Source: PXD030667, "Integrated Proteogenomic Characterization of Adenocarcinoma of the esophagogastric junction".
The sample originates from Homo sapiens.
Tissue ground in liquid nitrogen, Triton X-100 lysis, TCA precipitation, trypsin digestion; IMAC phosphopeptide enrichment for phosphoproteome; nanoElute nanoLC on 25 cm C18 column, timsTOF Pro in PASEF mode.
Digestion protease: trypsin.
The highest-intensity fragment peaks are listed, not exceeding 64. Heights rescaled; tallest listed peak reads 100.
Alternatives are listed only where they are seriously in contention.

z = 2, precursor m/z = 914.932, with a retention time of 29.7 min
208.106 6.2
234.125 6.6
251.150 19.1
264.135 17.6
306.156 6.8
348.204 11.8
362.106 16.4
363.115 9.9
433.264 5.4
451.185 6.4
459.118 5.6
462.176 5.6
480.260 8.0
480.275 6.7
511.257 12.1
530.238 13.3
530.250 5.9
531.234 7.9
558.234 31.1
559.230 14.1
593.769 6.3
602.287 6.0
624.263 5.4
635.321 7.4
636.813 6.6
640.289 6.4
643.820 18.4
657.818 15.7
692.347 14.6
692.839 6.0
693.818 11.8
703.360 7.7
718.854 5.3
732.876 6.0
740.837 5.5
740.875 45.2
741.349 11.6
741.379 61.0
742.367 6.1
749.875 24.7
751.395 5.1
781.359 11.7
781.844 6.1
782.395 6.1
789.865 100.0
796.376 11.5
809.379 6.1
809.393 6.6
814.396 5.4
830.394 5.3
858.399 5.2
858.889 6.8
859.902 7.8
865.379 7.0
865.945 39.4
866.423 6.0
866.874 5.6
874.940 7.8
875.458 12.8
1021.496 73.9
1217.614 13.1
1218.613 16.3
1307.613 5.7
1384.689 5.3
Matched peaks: 251.150 [b2], 306.156 [internal PAH], 348.204 [b3], 480.275 [y4], 511.257 [y9^2], 558.234 [internal PPS[Phospho]PV], 640.289 [y5], 643.820 [y12-98^2], 692.347 [y13-98^2], 740.875 [y14-98^2], 741.349 [y13^2], 741.379 [y14-98^2 M+1], 781.359 [y14-17^2], 789.865 [y14^2], 796.376 [y7], 809.393 [y15-98^2], 858.399 [y15^2], 865.945 [precursor-98^2], 1021.496 [y9], 1217.614 [y11], 1218.613 [y11 M+1]
Ranking:
1) LHPPS[Phospho]PVPQGVC[Carbamidomethyl]PAHR [confident]
Modifications: phosphorylation on S5 and carbamidomethylation on C12; Chemical formula: C77H122N25O23PS; Calculated mass: 1827.8604 Da; Matched intensity: 60%; Cleavages seen: 8 of 15; From protein: E3 ubiquitin-protein ligase TRIM11 (TRIM11, Q96F44); Residues: 81-96